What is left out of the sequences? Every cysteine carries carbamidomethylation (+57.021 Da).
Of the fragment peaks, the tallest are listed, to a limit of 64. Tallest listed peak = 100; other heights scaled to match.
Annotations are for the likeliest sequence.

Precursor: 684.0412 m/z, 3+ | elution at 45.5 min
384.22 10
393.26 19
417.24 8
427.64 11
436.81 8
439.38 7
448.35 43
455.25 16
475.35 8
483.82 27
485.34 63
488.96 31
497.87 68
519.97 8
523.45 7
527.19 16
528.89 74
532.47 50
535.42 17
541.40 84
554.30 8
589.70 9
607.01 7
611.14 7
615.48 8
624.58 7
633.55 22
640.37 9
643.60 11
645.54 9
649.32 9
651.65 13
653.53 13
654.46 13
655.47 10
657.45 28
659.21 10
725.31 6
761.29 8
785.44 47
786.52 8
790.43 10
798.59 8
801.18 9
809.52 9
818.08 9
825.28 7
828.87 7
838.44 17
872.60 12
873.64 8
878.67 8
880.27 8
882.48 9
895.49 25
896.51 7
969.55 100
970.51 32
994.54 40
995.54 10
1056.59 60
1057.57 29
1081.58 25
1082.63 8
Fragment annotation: nothing assigned
Assignment: no confident match
Precursor neutral mass: 2049.102 Da

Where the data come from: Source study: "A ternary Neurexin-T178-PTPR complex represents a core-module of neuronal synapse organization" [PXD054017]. Organisms in this study: Mus musculus and Rattus norvegicus. The sample: material: brain membrane fraction; treatment: control IgG affinity purification; method: Orbitrap Elite, CID top10. The digestion used trypsin. Fragmentation type: CID. Fragment tolerance: 0.5 m/z.